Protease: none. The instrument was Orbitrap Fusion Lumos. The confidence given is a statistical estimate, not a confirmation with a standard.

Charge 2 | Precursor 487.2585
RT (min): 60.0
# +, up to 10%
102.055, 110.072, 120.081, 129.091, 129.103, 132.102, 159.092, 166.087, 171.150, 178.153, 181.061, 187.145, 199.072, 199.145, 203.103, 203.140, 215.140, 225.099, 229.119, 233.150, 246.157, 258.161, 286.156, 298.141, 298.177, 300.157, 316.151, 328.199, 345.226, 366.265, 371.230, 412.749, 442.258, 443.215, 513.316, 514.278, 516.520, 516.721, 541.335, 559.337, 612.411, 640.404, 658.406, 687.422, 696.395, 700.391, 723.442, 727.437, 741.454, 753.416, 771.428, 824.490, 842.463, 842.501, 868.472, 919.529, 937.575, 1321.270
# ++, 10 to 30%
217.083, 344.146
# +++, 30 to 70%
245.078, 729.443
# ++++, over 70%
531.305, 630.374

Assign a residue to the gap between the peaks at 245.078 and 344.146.
The peaks are 99.068 apart, matching valine (V) with residue mass 99.068.

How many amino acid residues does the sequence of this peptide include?
8 residues.

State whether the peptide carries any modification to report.
No, none to report.

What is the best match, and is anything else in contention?
DEVVWVRA
Confidence in the match: very high
Other possibilities: n/a

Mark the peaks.
246.157 y2, 345.226 y3, 531.305 y4, 630.374 y5, 729.443 y6, 245.078 b2, 344.146 b3, 443.215 b4, 328.199 y3-NH3, 514.278 y4-NH3, 217.083 a2, 316.151 a3, 171.150 VV-CO internal, 199.145 VV internal, 229.119 EV internal, 258.161 VW-CO internal, 286.156 VW internal, 442.258 WVR internal, 102.055 imm(E), 159.092 imm(W)

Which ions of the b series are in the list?
b2, b3 and b4.